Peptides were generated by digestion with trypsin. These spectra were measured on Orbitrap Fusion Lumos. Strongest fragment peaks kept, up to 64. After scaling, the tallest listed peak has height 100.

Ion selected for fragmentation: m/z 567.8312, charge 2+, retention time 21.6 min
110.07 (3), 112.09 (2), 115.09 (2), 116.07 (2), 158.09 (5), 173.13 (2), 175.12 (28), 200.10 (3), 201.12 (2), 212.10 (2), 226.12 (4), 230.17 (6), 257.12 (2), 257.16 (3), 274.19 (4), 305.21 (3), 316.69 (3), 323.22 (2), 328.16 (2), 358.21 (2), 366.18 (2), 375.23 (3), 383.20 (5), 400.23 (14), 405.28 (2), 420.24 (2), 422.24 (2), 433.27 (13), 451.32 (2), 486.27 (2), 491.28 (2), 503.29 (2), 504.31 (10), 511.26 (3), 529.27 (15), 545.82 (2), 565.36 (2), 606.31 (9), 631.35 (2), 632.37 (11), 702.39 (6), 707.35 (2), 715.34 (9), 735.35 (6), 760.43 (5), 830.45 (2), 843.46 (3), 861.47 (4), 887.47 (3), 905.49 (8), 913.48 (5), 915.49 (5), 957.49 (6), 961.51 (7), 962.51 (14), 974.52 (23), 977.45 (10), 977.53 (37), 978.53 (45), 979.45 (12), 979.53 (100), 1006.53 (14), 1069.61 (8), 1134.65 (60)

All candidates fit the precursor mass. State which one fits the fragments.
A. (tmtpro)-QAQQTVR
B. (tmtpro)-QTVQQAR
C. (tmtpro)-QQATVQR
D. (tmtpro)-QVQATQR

Choice A, (tmtpro)-QAQQTVR. Matched ions (b and y): 11 for A, 3 for B, 5 for C and 3 for D.

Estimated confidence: almost certain
What each peak is: 112.09 = imm(R-NH3), 158.09 = y(1)-NH3, 175.12 = y(1), 257.16 = y(2)-NH3, 274.19 = y(2), 305.21 = intact tag, 358.21 = y(3)-NH3, 375.23 = y(3), 405.28 = a(1), 433.27 = b(1), 486.27 = y(4)-NH3, 503.29 = y(4), 504.31 = b(2), 631.35 = y(5), 632.37 = b(3), 702.39 = y(6), 760.43 = b(4), 843.46 = b(5)-H2O, 861.47 = b(5), 1134.65 = prec